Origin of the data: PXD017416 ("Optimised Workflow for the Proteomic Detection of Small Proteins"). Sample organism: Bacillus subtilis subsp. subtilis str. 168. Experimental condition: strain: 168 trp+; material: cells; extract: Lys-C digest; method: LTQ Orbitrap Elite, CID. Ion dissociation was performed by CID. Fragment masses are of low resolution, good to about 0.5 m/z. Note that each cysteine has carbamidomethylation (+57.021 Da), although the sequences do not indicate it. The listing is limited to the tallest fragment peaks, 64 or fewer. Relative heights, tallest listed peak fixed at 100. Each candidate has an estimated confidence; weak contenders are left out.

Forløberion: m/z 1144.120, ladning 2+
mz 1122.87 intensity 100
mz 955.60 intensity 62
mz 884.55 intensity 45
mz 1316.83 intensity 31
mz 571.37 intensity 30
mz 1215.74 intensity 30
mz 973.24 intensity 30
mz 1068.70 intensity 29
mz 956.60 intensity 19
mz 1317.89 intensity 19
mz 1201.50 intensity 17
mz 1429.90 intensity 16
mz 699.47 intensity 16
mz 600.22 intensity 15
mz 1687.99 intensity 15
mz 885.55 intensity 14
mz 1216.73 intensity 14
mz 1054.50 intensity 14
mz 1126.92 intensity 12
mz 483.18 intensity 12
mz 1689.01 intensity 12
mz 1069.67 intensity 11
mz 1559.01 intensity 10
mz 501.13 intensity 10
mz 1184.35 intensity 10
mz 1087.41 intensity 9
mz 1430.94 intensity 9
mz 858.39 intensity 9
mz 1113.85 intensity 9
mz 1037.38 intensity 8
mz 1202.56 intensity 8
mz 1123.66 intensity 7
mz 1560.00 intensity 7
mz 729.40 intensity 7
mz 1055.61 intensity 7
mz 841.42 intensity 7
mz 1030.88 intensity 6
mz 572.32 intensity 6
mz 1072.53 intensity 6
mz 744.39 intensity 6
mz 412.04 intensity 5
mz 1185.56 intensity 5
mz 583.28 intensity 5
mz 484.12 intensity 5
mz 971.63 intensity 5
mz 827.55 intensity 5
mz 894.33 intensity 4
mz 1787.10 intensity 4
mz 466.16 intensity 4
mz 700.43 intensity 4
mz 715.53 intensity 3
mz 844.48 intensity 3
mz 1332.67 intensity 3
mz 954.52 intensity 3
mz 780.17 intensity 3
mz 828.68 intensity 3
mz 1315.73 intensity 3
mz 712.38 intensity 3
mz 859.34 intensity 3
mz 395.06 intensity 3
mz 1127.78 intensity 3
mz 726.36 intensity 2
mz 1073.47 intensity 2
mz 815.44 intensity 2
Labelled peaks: 571.37 [y5]; 699.47 [y6]; 827.55 [y7]; 884.55 [y8]; 955.60 [y9]; 1068.70 [y10]; 1215.74 [y11]; 1316.83 [y12]; 1429.90 [y13]; 715.53 [y13 2+]; 1559.01 [y14]; 780.17 [y14 2+]; 1687.99 [y15]; 844.48 [y15 2+]; 1787.10 [y16]; 973.24 [y18 2+]; 1087.41 [y20 2+]; 501.13 [b5]; 600.22 [b6]; 729.40 [b7]; 858.39 [b8]; 971.63 [b9]; 1072.53 [b10]; 1332.67 [b12]; 483.18 [b5-H2O]; 583.28 [b6-NH3]; 712.38 [b7-NH3]; 841.42 [b8-NH3]; 1054.50 [b10-H2O]; 1201.50 [b11-H2O]; 484.12 [b5-H2O iso1]; 700.43 [y6 iso1]; 828.68 [y7 iso1]; 859.34 [b8 iso1]; 885.55 [y8 iso1]; 956.60 [y9 iso1]; 1055.61 [b10-H2O iso1]; 1069.67 [y10 iso1]; 1073.47 [b10 iso1]; 1202.56 [b11-H2O iso1]; 1216.73 [y11 iso1]; 1317.89 [y12 iso1]; 1430.94 [y13 iso1]; 1560.00 [y14 iso1]; 1689.01 [y15 iso1]
Shortlist:
1) (+43.01)-AIDSAVEELTFIAGQKPVVTR - 0.80
2) anything else - 0.20
Observed mass: 2286.225 Da